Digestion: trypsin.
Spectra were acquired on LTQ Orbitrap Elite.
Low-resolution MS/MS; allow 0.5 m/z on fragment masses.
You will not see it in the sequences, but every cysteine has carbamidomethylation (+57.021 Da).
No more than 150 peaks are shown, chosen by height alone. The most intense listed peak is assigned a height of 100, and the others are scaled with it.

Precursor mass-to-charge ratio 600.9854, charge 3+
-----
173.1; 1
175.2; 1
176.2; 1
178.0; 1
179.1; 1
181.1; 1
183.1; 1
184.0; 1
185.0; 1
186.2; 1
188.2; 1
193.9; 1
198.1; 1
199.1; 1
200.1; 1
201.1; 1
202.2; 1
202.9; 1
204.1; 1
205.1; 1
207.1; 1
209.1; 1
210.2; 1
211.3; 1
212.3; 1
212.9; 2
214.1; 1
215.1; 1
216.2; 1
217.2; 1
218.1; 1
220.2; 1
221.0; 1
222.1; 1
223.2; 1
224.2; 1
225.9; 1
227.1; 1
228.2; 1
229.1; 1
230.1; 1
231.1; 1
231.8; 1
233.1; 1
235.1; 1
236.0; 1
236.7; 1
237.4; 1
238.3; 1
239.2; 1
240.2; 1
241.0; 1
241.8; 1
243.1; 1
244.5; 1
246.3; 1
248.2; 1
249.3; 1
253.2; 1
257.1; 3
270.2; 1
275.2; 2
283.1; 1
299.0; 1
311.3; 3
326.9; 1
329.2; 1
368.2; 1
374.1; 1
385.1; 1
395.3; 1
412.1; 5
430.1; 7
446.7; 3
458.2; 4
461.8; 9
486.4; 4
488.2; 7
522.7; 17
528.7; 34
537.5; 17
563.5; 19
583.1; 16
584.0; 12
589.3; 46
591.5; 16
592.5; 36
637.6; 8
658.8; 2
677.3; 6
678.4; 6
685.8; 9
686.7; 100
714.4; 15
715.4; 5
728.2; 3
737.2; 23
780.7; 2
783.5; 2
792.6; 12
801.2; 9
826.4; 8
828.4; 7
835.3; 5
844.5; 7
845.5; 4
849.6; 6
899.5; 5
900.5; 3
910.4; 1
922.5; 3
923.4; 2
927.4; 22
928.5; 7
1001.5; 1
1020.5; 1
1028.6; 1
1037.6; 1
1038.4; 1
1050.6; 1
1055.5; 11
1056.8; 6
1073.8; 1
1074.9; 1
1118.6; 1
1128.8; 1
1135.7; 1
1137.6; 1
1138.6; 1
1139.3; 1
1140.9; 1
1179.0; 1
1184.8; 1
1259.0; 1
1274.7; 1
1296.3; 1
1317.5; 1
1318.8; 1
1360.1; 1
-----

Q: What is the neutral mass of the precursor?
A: Mass (neutral) 1799.934 Da, computed as (m/z − 1.00728) × 3.

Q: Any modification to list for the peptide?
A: Yes, the following: a heavy SILAC label on R11 and a SILAC label on K16.

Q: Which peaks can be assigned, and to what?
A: y8 922.5 | y8++ 461.8 | y11++ +HSQ 637.6 | y12++ +P 686.7 | y14++ +QT 801.2 | y15++ +S 844.5 | y15+++ 563.5 | b4 430.1 | b10++ 537.5 | y12-H2O++ 677.3 | b10-H2O 1055.5 | y13++ or b14-H2O++ 737.2 | y8 iso1 923.4

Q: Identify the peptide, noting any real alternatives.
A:
1. LSQTPHSQPPR[Label:13C(6)]PGTCK[Label:2H(4)] (firm, 99%)